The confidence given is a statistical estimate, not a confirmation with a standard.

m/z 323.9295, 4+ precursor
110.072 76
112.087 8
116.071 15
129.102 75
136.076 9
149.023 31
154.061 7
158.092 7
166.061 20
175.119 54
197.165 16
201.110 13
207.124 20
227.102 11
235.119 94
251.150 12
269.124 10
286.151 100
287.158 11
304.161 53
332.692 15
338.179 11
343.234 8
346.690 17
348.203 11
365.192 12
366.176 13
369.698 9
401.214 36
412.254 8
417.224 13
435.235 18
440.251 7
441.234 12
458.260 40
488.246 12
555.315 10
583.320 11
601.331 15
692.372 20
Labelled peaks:
110.072: immonium H
112.087: immonium R-NH3
158.092: y(1)-NH3
175.119: y(1)
207.124: a(2)
235.119: b(2)
Top candidate: HPSTLPVISDAR
Reliability: weak, 40%
Precursor neutral mass: 1291.689 Da

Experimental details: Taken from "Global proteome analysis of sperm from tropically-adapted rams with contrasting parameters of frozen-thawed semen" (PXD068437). The biological source of the sample is Ovis aries. Recorded for this sample: strain: hair sheep. Enzymatic digestion was performed using trypsin. Tandem mass spectra were obtained on Q Exactive Plus.